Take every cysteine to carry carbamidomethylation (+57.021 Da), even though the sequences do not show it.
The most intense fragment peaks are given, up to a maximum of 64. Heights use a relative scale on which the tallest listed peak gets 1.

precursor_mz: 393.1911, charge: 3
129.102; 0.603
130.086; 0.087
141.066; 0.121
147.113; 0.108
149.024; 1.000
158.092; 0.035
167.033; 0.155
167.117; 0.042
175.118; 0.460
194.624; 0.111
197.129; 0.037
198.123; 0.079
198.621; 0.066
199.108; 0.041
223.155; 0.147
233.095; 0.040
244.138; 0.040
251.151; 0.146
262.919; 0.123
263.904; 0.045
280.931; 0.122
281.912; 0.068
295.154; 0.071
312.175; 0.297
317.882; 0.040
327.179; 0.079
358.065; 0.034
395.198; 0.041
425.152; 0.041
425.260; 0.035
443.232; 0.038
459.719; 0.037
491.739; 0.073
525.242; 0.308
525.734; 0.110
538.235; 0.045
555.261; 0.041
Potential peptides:
1. KMEAEERER (confidence 99%)
PTMs: none
Formula: C46H80N16O18S
Monoisotopic mass: 1176.5557 Da
Precursor mass error: -3.6 ppm
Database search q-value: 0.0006
Measured neutral mass: 1176.551 Da
What each peak is:
y1	175.118
y4²⁺	295.154
y6²⁺	395.198
y7²⁺	459.719
y8²⁺	525.242
y1-NH3	158.092
y3-NH3	443.232

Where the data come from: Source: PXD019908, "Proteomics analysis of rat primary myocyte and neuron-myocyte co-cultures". The sample derives from Rattus norvegicus. The protease used was trypsin. Instrument = Q Exactive.